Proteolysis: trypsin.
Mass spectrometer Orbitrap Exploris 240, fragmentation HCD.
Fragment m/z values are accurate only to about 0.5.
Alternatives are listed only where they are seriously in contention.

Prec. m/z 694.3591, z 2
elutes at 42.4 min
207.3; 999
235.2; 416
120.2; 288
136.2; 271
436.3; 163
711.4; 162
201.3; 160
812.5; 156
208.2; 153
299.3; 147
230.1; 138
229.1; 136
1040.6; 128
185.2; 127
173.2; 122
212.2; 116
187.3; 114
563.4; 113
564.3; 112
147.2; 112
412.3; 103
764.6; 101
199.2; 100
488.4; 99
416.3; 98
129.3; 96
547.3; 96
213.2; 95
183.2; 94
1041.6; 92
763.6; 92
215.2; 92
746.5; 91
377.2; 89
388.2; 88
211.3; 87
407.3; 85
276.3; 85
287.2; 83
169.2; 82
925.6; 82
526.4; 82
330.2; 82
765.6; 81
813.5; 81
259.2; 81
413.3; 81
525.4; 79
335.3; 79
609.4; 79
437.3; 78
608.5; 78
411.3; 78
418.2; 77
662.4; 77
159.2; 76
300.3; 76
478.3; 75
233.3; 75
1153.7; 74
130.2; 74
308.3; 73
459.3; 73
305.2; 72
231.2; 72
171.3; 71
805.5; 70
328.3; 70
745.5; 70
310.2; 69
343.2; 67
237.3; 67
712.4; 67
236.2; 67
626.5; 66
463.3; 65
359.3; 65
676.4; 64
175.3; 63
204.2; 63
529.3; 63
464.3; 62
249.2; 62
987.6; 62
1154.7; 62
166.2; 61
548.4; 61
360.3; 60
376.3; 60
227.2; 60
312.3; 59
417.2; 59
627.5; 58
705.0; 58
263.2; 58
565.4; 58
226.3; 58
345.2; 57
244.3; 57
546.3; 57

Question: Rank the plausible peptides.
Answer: SFLDLTFQTSTK
Confidence: 99%

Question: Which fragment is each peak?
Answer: 120.2 imm(F), 129.3 y1-H2O+, 147.2 y1+, 207.3 a2+, 235.2 b2+, 330.2 b3-H2O+, 335.3 y3+, 436.3 y4+, 463.3 b4+, 546.3 y5-H2O+, 547.3 y5-NH3+, 564.3 y5+, 711.4 y6+, 712.4 y6+ isotope, 812.5 y7+, 813.5 y7+ isotope, 925.6 y8+, 1040.6 y9+, 1041.6 y9+ isotope, 1153.7 y10+, 1154.7 y10+ isotope